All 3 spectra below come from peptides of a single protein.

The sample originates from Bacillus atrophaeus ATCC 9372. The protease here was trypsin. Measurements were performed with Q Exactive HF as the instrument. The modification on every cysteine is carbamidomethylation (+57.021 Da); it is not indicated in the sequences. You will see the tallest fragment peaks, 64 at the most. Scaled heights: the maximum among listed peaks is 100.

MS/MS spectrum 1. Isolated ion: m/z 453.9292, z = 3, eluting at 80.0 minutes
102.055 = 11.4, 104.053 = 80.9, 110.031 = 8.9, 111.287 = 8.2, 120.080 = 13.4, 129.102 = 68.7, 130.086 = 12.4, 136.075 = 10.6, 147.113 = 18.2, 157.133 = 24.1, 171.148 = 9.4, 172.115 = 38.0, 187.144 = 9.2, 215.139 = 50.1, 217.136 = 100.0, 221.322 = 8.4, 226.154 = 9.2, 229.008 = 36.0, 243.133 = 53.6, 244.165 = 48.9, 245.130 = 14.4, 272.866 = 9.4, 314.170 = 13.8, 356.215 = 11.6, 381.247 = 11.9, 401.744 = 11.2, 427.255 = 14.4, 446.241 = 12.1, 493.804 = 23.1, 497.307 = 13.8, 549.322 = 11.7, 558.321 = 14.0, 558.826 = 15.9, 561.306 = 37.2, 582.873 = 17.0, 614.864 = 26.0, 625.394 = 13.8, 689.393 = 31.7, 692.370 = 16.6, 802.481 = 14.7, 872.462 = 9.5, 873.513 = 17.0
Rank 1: MLELAIKGM(+15.99)LPK (99%)
Labelled peaks:
| m/z | ion |
|---|---|
| 102.055 | imm(E) |
| 104.053 | imm(M) |
| 129.102 | y1-H2O |
| 130.086 | y1-NH3 |
| 147.113 | y1 |
| 215.139 | int(LE-CO) |
| 217.136 | a2 |
| 226.154 | y2-H2O |
| 243.133 | int(LE) |
| 244.165 | y2 |
| 245.130 | b2 |
| 314.170 | int(ELA) |
| 356.215 | int(LEL) |
| 401.744 | y7²⁺ |
| 427.255 | int(LELA) |
| 446.241 | int(IKGM(+15.99)) |
| 493.804 | y9²⁺ |
| 497.307 | y5-CH4SO |
| 549.322 | y10-H2O²⁺ |
| 558.321 | y10²⁺ |
| 558.826 | y10²⁺+i |
| 561.306 | y5 |
| 614.864 | y11²⁺ |
| 689.393 | y6 |
| 802.481 | y7 |
| 873.513 | y8 |

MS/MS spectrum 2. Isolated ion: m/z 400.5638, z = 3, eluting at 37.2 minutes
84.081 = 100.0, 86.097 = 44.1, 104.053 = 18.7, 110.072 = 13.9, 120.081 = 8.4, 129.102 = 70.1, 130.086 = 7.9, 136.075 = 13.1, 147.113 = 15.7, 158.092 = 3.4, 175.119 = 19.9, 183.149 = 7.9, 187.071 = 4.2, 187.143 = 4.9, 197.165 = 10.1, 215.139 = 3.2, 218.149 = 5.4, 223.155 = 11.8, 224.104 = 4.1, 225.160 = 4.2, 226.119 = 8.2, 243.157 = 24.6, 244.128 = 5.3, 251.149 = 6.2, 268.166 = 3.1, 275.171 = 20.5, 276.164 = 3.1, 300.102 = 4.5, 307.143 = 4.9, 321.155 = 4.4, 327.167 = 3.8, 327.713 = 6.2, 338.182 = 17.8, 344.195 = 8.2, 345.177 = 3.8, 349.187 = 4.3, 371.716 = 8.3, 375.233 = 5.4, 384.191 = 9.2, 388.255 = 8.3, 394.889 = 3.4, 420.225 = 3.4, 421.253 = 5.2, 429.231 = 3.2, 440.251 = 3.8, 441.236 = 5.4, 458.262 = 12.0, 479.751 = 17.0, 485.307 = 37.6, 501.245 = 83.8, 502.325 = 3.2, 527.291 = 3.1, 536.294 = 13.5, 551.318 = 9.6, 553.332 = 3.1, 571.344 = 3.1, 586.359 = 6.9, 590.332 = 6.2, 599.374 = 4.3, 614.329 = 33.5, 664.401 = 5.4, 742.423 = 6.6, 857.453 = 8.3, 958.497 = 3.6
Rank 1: KLTDKIYYR (99%)
Labelled peaks:
| m/z | ion |
|---|---|
| 84.081 | imm(K-NH3) |
| 86.097 | imm(L/I) |
| 136.075 | imm(Y) |
| 158.092 | y1-NH3 |
| 175.119 | y1 |
| 225.160 | b2-NH3 |
| 321.155 | y2-NH3 |
| 327.167 | int(TDK-H2O) |
| 338.182 | y2 |
| 345.177 | int(TDK) |
| 371.716 | y5²⁺ |
| 394.889 | precursor-NH3³⁺ |
| 420.225 | y6-H2O²⁺ |
| 429.231 | y6²⁺ |
| 440.251 | b4-H2O |
| 441.236 | b4-NH3 |
| 458.262 | b4 |
| 479.751 | y7²⁺ |
| 501.245 | y3 |
| 527.291 | y8-H2O²⁺ |
| 536.294 | y8²⁺ |
| 586.359 | b5 |
| 614.329 | y4 |
| 742.423 | y5 |
| 857.453 | y6 |
| 958.497 | y7 |

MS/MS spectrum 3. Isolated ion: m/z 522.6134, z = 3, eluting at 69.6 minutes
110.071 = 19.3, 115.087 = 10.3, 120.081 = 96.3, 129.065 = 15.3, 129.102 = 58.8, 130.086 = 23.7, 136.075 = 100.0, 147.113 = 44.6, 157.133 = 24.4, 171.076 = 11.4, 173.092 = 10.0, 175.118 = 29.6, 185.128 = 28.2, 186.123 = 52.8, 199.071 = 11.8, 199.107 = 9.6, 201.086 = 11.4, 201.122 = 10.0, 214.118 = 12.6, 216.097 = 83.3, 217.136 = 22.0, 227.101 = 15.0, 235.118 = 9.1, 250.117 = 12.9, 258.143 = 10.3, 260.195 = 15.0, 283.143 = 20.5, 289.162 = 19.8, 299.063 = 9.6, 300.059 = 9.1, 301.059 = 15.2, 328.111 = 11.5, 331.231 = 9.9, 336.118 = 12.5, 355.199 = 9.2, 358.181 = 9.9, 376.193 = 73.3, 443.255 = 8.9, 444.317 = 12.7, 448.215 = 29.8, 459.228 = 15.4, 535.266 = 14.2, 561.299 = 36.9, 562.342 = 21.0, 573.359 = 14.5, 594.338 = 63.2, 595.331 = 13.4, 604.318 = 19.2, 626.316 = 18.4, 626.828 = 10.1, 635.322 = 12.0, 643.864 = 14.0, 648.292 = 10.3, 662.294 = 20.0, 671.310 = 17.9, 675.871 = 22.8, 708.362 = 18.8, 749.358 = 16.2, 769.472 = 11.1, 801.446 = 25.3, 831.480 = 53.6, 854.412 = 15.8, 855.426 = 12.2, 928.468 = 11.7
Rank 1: TNYPEKM(+15.99)LELAIK (99%)
Labelled peaks:
| m/z | ion |
|---|---|
| 129.102 | y1-H2O |
| 130.086 | y1-NH3 |
| 136.075 | imm(Y) |
| 147.113 | y1 |
| 199.071 | b2-NH3 |
| 216.097 | b2 |
| 260.195 | y2 |
| 331.231 | y3 |
| 355.199 | int(PEK) |
| 444.317 | y4 |
| 562.342 | y10-CH4SO²⁺ |
| 573.359 | y5 |
| 594.338 | y10²⁺ |
| 675.871 | y11²⁺ |
Apparently also in the isolation window: GDYFLTGDR [z=2] - y1 175.118, b3 336.118, y4 448.215, y5 561.299, y6 708.362

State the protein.
Large ribosomal subunit protein uL13 (rplM, A0ABM5M3W6).

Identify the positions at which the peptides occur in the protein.
KLTDKIYYR (69-77), TNYPEKMLELAIK (95-107), MLELAIKGMLPK (101-112).

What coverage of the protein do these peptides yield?
27/145 residues (19%).